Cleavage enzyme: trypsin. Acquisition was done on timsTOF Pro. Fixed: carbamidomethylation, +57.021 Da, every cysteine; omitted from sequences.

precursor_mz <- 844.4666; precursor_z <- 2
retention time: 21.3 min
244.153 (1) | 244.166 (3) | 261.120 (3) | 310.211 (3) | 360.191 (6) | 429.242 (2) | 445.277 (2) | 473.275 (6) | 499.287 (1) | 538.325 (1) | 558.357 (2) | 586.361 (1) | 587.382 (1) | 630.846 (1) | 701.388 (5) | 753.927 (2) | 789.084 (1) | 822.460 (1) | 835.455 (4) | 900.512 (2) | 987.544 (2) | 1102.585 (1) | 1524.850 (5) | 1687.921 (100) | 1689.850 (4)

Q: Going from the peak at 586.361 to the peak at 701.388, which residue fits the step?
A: The gap equals 115.027 and corresponds to aspartate (D), which has a residue mass of 115.027.

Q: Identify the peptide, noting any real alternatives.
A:
#1 YPVLLDSGTSLLNAPK 99%

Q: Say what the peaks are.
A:
| m/z | ion |
|---|---|
| 244.166 | y2 |
| 261.120 | b2 |
| 310.211 | int. PVL |
| 360.191 | b3 |
| 429.242 | y4 |
| 445.277 | a4 |
| 473.275 | b4 |
| 538.325 | int. PVLLD |
| 586.361 | b5 |
| 701.388 | b6 |
| 753.927 | y15-H2O²⁺ |
| 835.455 | parent-H2O²⁺ |
| 900.512 | y9 |
| 987.544 | y10 |
| 1102.585 | y11 |
| 1524.850 | y15 |
| 1687.921 | parent |